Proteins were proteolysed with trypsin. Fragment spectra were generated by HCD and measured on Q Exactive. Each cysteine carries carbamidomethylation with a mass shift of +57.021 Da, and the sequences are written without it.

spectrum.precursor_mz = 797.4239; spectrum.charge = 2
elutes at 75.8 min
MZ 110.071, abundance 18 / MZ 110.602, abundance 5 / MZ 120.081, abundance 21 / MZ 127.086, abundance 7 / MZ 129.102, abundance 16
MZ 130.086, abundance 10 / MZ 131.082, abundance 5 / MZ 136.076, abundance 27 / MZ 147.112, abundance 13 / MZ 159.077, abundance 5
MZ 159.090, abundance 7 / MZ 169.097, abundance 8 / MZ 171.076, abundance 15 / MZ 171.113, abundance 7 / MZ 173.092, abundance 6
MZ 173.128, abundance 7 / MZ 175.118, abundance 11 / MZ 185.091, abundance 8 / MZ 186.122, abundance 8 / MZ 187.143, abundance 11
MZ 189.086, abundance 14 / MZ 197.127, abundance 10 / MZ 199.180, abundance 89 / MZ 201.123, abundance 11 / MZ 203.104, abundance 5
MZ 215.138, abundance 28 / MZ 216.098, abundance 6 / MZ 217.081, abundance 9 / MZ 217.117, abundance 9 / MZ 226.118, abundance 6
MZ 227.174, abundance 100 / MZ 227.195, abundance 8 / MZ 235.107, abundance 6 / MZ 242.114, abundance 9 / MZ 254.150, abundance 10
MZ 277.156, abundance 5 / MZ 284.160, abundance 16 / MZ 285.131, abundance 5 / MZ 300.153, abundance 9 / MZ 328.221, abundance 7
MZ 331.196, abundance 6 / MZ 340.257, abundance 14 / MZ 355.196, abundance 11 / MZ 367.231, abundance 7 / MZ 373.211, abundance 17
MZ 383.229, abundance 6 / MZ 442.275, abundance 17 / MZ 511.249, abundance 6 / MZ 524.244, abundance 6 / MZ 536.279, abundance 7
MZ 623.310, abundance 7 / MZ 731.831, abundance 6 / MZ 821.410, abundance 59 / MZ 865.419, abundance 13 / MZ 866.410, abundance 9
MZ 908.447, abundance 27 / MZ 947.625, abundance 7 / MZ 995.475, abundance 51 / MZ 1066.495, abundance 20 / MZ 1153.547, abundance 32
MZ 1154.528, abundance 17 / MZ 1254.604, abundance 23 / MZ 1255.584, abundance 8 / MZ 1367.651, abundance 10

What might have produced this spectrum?
LILTSASSPTSYRPT
Probability correct: 99%

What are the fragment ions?
- int SA-CO, 131.082
- immonium Y, 136.076
- int SA, 159.077
- int TS-H2O, 171.076
- int SP, 185.091
- int LT-CO, 187.143
- int TS, 189.086
- int LT-H2O, 197.127
- a2, 199.180
- int LT, 215.138
- y2, 217.117
- b2, 227.174
- int ILT, 328.221
- b3, 340.257
- y4, 536.279
- y5, 623.310
- y7, 821.410
- y8, 908.447
- y9, 995.475
- y11, 1153.547
- y12, 1254.604

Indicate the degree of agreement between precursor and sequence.
Calculation gives m/z 797.4278, hence an error of -4.9 ppm.

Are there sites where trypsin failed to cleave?
There are none.

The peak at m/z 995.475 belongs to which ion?
The ion observed at m/z 995.475 is y9. It represents the last 9 residues (SSPTSYRPT), charge 1+.

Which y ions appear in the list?
y2, y4, y5, y7, y8, y9, y11 and y12.